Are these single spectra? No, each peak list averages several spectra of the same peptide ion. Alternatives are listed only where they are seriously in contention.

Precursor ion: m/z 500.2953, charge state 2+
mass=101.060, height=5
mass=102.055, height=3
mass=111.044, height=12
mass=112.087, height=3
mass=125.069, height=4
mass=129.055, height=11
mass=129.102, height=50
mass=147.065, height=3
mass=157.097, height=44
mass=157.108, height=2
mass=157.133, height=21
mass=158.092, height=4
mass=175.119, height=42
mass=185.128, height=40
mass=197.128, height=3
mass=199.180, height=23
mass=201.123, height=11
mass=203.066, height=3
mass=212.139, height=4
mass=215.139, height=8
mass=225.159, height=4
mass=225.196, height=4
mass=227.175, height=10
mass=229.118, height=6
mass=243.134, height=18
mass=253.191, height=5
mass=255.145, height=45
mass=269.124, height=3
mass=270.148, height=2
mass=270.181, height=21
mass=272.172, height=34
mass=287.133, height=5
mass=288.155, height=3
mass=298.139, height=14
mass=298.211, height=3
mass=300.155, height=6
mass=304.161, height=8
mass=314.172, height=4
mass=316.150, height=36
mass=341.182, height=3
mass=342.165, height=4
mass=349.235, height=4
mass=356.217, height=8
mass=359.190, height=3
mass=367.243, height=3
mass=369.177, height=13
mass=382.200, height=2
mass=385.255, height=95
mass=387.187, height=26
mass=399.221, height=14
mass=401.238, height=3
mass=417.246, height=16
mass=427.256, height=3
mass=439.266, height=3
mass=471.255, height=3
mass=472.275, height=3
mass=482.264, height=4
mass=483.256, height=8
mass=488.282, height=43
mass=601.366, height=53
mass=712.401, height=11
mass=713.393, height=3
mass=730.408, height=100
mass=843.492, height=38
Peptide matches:
- (+43.01)-LIELALER, 99%
PTMs: carbamylation on the N-terminus | Calculated monoisotopic mass: 998.5760 Da | Matched intensity: 57% | Protein: D-alanine--D-alanine ligase A (ddlA, P0A6J8) | Species: Escherichia coli
Fragment matches:
175.119  y1
304.161  y2
417.246  y3
488.282  y4
601.366  y5
730.408  y6
843.492  y7
157.097  b1
270.181  b2
399.221  b3
157.108  y1-H2O
158.092  y1-NH3
287.133  y2-NH3
471.255  y4-NH3
712.401  y6-H2O
129.102  a1
157.133  int LA-CO
185.128  int LA
215.139  int IE-CO
243.134  int IE
298.211  int LAL
314.172  int ELA
356.217  int IEL
427.256  int IELA
102.055  E immonium
112.087  R-NH3 immonium
713.393  y6-H2O 13C

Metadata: Sampled organism(s): Escherichia coli. The fragmentation method was HCD.